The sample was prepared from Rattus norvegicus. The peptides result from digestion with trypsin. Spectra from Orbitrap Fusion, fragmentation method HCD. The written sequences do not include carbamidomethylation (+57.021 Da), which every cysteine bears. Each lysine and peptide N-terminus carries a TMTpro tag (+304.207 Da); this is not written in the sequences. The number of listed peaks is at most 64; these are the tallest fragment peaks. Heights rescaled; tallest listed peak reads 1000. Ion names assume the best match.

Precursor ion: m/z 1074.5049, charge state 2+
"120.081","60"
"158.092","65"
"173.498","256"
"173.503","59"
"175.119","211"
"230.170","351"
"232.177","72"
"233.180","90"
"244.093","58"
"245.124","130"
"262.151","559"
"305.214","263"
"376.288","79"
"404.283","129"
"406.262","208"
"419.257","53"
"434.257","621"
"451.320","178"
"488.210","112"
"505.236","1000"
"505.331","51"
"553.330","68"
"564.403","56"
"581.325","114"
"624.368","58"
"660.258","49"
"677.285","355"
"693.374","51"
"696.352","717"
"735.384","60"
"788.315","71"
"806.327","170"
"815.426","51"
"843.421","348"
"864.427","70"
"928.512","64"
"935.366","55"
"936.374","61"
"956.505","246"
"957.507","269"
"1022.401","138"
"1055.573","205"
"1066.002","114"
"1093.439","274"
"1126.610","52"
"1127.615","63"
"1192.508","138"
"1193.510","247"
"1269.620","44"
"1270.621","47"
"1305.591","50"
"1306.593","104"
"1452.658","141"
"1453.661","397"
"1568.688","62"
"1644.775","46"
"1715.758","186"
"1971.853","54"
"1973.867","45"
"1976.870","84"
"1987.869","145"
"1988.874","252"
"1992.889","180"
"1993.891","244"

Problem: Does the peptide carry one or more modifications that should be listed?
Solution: No, there is none to report.

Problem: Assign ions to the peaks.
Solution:
ion	m/z
Imm-F	120.081
y1-NH3	158.092
y1	175.119
internal-NE	244.093
y2-NH3	245.124
y2	262.151
whole tag	305.214
a1	406.262
b1	434.257
y4-NH3	488.210
y4	505.236
a2	553.330
b2	581.325
y6-NH3	660.258
y6	677.285
b3	696.352
y7-H2O	788.315
y7	806.327
a4	815.426
b4	843.421
a5	928.512
y8	935.366
y8 iso1	936.374
b5	956.505
b5 iso1	957.507
y9	1022.401
b6	1055.573
parent-NH3++	1066.002
y10	1093.439
b7	1126.610
b7 iso1	1127.615
y11	1192.508
y12	1305.591
y13	1452.658

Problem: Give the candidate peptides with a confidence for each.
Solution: EFDFLVASEEGDNESR
P(correct): 0.99
Other candidates: none

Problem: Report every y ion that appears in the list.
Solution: y1, y2, y4, y6, y7, y8, y9, y10, y11, y12 and y13.

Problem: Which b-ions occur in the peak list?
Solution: b1, b2, b3, b4, b5, b6 and b7.

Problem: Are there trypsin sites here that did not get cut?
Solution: Zero missed sites.

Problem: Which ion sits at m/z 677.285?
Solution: The signal at m/z 677.285 is annotated y6: the last 6 residues (GDNESR), charge 1+.